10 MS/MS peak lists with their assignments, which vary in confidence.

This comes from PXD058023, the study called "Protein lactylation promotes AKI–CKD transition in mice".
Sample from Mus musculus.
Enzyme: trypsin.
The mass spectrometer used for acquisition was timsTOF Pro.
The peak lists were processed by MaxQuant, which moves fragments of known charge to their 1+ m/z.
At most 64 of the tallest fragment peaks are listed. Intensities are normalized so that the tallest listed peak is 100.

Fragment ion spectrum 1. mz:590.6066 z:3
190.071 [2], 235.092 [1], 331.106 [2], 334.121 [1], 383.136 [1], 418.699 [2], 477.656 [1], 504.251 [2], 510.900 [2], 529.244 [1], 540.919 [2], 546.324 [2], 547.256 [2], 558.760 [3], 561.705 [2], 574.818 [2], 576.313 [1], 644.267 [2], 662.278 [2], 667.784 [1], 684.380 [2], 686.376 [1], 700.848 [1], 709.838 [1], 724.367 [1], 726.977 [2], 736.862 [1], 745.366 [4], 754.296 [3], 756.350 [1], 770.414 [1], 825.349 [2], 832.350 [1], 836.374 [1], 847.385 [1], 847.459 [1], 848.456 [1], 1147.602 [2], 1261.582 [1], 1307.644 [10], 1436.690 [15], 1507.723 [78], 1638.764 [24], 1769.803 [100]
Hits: {"MMAEC(+57.02)SK(+86.04)YHGQLTK": "about even, 40%", "something else": "about even, 60%"}
Marked peaks: 235.092: a2; 334.121: b3; 546.324: y5; 709.838: y11-H2O++; 745.366: y12-H2O++; 1147.602: y9; 1307.644: y10; 1436.690: y11; 1507.723: y12; 1638.764: y13; 1769.803: p

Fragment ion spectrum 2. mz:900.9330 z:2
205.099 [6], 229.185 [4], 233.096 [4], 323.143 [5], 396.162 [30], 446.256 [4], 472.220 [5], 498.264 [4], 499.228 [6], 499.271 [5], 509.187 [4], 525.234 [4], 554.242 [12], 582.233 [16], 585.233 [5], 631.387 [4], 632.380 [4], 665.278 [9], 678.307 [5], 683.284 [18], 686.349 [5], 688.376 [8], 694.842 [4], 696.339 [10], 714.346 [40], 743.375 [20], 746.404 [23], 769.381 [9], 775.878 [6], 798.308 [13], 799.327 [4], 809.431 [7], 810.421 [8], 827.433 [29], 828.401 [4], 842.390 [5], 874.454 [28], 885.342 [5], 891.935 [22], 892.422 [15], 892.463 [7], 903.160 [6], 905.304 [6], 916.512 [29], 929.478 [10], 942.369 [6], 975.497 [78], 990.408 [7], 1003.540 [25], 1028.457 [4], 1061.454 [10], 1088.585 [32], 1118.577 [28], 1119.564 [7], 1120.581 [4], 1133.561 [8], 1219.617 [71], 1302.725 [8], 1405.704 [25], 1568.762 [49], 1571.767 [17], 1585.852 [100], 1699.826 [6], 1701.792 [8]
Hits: {"TMYWTDSGLDK(+86.04)IER": "highly likely, 90%"}
Modified residues: hydroxyisobutyrylation on K11 | Calculated monoisotopic mass: 1799.8400 Da
Marked peaks: 205.099: a2; 233.096: b2; 396.162: b3; 554.242: a4; 582.233: b4; 631.387: y4; 665.278: b5-H2O; 683.284: b5; 694.842: y11-NH3++; 746.404: y5; 775.878: y12-H2O++; 798.308: b6; 885.342: b7; 891.935: p-H2O++; 892.422: p-NH3++; 916.512: y7; 942.369: b8; 1003.540: y8; 1118.577: y9; 1219.617: y10; 1405.704: y11; 1568.762: y12; 1699.826: y13

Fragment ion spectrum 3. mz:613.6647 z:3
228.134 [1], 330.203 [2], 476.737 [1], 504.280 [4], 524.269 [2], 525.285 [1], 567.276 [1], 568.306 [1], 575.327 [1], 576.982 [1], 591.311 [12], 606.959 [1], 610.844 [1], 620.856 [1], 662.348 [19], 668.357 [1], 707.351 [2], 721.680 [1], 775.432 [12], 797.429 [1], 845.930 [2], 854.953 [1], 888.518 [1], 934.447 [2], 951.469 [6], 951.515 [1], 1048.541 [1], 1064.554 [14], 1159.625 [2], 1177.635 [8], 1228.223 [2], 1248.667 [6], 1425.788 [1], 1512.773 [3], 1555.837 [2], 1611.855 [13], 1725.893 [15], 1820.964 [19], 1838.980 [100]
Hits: {"INGEWHTIILASDK(+86.04)R": "highly likely, 90%"}
Modified residues: hydroxyisobutyrylation on K14 | Calculated monoisotopic mass: 1837.9686 Da
Marked peaks: 228.134: b2; 504.280: y3; 524.269: b9-NH3++; 591.311: y4; 662.348: y5; 668.357: b12++; 775.432: y6; 797.429: y13-H2O++; 888.518: y7; 934.447: b8-NH3; 951.469: b8; 1064.554: b9; 1159.625: b10-H2O; 1177.635: b10; 1248.667: b11; 1425.788: y11; 1611.855: y13; 1725.893: y14; 1838.980: p

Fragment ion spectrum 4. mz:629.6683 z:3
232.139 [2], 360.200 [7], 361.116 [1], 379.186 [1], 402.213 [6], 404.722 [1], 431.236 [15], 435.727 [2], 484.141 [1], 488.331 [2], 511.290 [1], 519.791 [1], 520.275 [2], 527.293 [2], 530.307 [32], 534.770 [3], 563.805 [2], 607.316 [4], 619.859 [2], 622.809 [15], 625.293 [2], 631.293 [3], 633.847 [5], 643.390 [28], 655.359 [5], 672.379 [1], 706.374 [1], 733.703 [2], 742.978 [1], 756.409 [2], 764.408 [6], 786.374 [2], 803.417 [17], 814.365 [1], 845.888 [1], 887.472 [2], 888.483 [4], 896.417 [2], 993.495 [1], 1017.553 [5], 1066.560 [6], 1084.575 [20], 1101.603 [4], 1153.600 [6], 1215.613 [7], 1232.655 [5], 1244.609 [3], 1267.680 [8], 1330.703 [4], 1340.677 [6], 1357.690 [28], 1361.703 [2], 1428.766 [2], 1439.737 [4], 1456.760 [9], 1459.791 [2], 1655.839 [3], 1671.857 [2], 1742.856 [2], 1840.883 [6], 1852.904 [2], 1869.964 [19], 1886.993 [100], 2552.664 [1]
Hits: {"LYHLQTNK(+86.04)C(+57.02)LVAQGR": "highly likely, 90%"}
Modified residues: hydroxyisobutyrylation on K8 and carbamidomethylation on C9 | Calculated monoisotopic mass: 1885.9833 Da
Marked peaks: 232.139: y2; 360.200: y3; 402.213: y7++; 431.236: y4; 435.727: b7++; 527.293: b4; 530.307: y5; 622.809: b9++; 643.390: y6; 655.359: b5; 756.409: b6; 764.408: b12++; 803.417: y7; 887.472: y14++; 1017.553: y8; 1066.560: b8-H2O; 1084.575: b8; 1215.613: y10-NH3; 1232.655: y10; 1244.609: b9; 1340.677: b10-NH3; 1357.690: b10; 1428.766: a11; 1439.737: b11-NH3; 1456.760: b11; 1655.839: b13; 1886.993: p

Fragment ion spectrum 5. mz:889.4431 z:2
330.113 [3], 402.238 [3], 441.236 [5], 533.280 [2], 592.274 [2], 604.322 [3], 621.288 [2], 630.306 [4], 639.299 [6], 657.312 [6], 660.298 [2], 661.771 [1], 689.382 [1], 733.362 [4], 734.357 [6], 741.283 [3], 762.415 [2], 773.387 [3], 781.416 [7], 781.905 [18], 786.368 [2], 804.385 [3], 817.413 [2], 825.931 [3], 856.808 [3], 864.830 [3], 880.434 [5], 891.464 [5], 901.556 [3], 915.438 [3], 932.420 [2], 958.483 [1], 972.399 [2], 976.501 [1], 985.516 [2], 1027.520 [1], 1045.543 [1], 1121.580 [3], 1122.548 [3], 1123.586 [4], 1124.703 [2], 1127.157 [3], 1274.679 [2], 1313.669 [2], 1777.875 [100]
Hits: {"ESPEK(+86.04)FQIEANFPR": "highly likely, 85%", "something else": "less likely, 15%"}
Modified residues: hydroxyisobutyrylation on K5 | Calculated monoisotopic mass: 1776.8683 Da
Marked peaks: 533.280: y4; 604.322: y5; 639.299: b5-H2O; 657.312: b5; 733.362: y6; 781.416: y12++; 786.368: b6-H2O; 804.385: b6; 880.434: p-H2O++; 932.420: b7; 1027.520: b8-H2O; 1121.580: y9; 1777.875: p

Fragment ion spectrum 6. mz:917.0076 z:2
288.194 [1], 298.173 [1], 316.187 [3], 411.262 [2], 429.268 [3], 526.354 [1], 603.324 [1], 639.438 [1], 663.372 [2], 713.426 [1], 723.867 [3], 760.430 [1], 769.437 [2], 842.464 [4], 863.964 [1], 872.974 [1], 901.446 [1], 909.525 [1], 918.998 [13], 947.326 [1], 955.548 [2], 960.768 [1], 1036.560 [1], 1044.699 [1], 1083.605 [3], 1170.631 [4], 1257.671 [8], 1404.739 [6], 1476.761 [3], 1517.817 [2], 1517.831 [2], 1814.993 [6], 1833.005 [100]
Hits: {"K(+86.04)TLFSSQIEELNLPK": "highly likely, 90%"}
Modified residues: hydroxyisobutyrylation on K1 | Calculated monoisotopic mass: 1831.9931 Da
Marked peaks: 288.194: a2; 298.173: b2-H2O; 316.187: b2; 411.262: b3-H2O; 429.268: b3; 663.372: b5; 713.426: y6; 842.464: y7; 955.548: y8; 1083.605: y9; 1170.631: y10; 1257.671: y11; 1404.739: y12; 1476.761: b12; 1517.817: y13; 1833.005: p

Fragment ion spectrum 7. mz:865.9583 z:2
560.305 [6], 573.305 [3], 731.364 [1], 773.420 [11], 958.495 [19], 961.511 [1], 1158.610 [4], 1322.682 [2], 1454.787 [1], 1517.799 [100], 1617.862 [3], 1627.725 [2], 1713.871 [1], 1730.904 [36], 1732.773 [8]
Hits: {"NVPVYK(+72.02)PQTLDTQR": "about even, 40%", "something else": "about even, 60%"}
Marked peaks: 560.305: int(PVYK(+72.02)); 573.305: b5; 773.420: b6; 958.495: y8; 1158.610: y9; 1517.799: y12; 1730.904: p

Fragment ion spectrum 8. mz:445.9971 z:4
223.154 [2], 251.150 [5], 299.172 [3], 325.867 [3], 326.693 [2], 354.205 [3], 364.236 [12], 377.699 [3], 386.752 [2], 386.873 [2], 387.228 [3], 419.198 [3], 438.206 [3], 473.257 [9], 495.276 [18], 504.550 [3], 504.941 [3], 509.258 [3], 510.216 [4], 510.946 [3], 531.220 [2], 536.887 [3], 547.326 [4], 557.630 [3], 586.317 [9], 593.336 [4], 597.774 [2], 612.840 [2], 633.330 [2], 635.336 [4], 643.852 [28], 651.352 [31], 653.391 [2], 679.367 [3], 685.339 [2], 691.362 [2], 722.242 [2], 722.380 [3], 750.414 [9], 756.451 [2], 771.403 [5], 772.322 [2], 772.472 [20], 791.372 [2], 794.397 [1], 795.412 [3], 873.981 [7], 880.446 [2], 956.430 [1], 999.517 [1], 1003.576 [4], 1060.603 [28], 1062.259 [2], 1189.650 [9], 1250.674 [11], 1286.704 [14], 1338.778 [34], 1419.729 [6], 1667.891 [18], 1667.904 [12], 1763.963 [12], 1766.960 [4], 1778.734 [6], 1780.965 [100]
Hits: {"LHLMPEGK(+86.04)HNLHLR": "highly likely, 85%", "something else": "less likely, 15%"}
Modified residues: hydroxyisobutyrylation on K8 | Calculated monoisotopic mass: 1779.9566 Da
Marked peaks: 223.154: a2; 251.150: b2; 326.693: y5++; 354.205: y8+++; 364.236: b3; 473.257: y11+++; 495.276: b4; 510.946: y12+++; 586.317: y9-H2O++; 635.336: y10-NH3++; 643.852: y10++; 795.412: b13-NH3++; 1003.576: y7; 1060.603: y8; 1189.650: y9; 1286.704: y10; 1667.891: y13; 1780.965: p

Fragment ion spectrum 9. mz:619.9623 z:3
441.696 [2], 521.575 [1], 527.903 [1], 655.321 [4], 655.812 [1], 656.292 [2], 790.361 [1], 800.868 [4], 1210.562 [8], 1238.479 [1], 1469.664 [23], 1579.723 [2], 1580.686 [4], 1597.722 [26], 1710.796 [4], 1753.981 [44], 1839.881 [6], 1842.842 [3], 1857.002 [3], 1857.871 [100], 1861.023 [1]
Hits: {"FLQC(+57.02)VK(+86.04)NPEHPSC(+57.02)R": "highly likely, 90%"}
Modified residues: carbamidomethylation on C4, hydroxyisobutyrylation on K6 and carbamidomethylation on C13 | Calculated monoisotopic mass: 1856.8662 Da
Marked peaks: 441.696: y7++; 655.321: y10++; 656.292: y5; 790.361: y12-H2O++; 1210.562: y9; 1469.664: y11; 1579.723: y12-H2O; 1580.686: y12-NH3; 1597.722: y12; 1710.796: y13; 1857.871: p

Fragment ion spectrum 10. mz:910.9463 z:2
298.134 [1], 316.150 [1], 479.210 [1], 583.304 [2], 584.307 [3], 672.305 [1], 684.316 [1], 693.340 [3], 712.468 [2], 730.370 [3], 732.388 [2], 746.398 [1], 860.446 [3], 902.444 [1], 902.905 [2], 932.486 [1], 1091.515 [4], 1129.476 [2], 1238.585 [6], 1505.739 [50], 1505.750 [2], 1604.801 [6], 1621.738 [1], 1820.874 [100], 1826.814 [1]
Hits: {"SEVPGIFC(+57.02)AGADLK(+72.02)ER": "less likely, 35%", "something else": "more likely than not, 65%"}
Marked peaks: 316.150: b3; 583.304: b6; 730.370: b7; 732.388: y5; 860.446: y7; 1091.515: y9; 1238.585: y10; 1505.739: y13; 1604.801: y14; 1820.874: p